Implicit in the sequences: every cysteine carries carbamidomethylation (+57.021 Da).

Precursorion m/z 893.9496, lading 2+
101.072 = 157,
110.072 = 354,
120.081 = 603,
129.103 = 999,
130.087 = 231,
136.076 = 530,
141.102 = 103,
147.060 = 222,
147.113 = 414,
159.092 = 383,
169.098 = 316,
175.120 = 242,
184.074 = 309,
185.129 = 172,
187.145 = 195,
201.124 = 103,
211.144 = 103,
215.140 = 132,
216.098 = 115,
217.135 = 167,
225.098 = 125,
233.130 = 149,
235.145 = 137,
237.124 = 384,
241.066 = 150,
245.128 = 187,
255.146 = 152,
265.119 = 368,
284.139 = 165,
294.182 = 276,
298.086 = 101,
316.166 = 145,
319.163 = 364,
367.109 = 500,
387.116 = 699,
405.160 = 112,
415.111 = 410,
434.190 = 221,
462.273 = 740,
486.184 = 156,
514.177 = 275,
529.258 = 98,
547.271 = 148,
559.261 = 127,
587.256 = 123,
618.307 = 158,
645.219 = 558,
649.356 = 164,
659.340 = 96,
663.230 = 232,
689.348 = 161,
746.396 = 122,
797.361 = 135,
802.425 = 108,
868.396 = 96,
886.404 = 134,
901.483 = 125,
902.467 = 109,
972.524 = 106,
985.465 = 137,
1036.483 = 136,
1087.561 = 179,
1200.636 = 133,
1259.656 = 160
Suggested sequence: FSQSHLDAVLAALDGDK
Match confidence: confident
Next best: none in contention
PTMs: none | Molecular formula: C78H123N21O27 | Theoretical neutral mass: 1785.8897 Da | Precursor mass error: -2.8 ppm | Bonds covered: 11 of 16 | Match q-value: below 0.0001 | From protein: 1-(5-phosphoribosyl)-5-[(5-phosphoribosylamino)methylideneamino] imidazole-4-carboxamide isomerase (his-7, Q7RXQ8) | Neutral mass: 1785.885 Da
Peaks accounted for: {"147.113": "y1+", "319.163": "y3+", "434.190": "y4+", "547.271": "y5+", "618.307": "y6+", "689.348": "y7+", "802.425": "y8+", "901.483": "y9+", "972.524": "y10+", "1087.561": "y11+", "1200.636": "y12+", "587.256": "b5+", "886.404": "b8+", "985.465": "b9+", "129.103": "y1-H2O+", "130.087": "y1-NH3+", "529.258": "y5-H2O+", "797.361": "b7-H2O+", "868.396": "b8-H2O+", "559.261": "a5+", "101.072": "imm. Q", "110.072": "imm. H", "120.081": "imm. F"}

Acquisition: Taxonomy: Neurospora crassa. Sample details: strain: FGSC 2489; genotype: wild type; medium: Vogel's salts, pre-grown on 2% sucrose; treatment: D-xylose; dose: 2 mM; time: 2 minute. Digestion enzyme: trypsin. Instrument used: Q Exactive.